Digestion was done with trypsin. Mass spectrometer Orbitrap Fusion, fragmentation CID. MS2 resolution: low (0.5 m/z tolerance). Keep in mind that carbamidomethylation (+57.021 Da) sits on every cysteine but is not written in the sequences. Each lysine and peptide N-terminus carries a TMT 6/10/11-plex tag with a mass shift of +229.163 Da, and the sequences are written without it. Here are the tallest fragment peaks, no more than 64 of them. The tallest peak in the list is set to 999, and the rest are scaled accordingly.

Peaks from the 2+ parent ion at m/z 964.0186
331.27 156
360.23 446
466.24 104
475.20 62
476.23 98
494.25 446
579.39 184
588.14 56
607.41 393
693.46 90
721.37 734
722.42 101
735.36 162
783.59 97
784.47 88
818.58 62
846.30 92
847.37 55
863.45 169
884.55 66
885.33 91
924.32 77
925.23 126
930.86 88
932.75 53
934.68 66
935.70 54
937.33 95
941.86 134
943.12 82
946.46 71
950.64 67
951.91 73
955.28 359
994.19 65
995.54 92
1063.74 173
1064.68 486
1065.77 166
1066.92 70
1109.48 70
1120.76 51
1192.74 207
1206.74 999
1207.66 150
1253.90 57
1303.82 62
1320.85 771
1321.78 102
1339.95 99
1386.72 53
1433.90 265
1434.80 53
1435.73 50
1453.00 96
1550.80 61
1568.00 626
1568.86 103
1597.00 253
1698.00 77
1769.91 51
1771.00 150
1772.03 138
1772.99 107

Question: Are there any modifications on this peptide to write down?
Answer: No modifications to list.

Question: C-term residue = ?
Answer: It is arginine (R).

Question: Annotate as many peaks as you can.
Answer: y3 360.23, y4 475.20, y5 588.14, y6 735.36, y7 863.45, y9 1109.48, y10 1206.74, y11 1320.85, y12 1433.90, y13 1597.00, b1 331.27, b2 494.25, b3 607.41, b4 721.37, b5 818.58, b7 1064.68, b8 1192.74, b9 1339.95, b10 1453.00, b11 1568.00, y11-NH3 1303.82, b2-H2O 476.23, b11-NH3 1550.80, a2 466.24, a3 579.39, a4 693.46, prec-H2O++ 955.28, b4 iso1 722.42, b7 iso1 1065.77, y10 iso1 1207.66, b11 iso1 1568.86

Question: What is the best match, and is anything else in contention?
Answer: TYINPFVQFIDQGR (99%)

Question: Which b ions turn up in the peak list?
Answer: b1, b2, b3, b4, b5, b7, b8, b9, b10 and b11.

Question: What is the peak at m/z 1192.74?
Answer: At m/z 1192.74: b8, corresponding to the first 8 residues (TYINPFVQ), charge 1+.